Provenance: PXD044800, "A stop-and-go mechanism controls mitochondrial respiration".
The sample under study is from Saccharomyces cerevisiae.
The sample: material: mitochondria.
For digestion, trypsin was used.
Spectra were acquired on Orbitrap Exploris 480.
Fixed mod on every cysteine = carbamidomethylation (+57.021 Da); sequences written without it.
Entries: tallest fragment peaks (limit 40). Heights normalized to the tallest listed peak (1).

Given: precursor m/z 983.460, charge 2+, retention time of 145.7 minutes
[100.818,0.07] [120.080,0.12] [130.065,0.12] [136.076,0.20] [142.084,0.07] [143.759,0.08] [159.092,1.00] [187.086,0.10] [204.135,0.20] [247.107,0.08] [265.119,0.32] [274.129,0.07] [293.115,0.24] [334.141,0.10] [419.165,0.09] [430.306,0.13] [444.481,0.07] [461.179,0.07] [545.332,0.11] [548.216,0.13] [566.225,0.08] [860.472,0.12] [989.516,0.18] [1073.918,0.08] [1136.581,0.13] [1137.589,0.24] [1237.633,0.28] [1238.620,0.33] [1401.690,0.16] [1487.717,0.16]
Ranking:
* EYWSYTFEDSLDLLGK - 99%
Mods: none | Molecular formula: C92H128N18O30 | Calculated mass: 1964.9044 Da | Explained intensity: 68% | Backbone bonds with an ion: 10 of 15 | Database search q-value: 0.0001 | Protein match: Citrate synthase, mitochondrial (CIT1, P00890) | Neutral mass: 1964.905 Da
Peak assignments:
- 120.080: immonium F
- 136.076: immonium Y
- 159.092: immonium W
- 204.135: y2
- 265.119: a2
- 293.115: b2
- 430.306: y4
- 461.179: b3-H2O
- 545.332: y5
- 548.216: b4-H2O
- 566.225: b4
- 860.472: y8
- 989.516: y9
- 1136.581: y10
- 1237.633: y11
- 1487.717: y13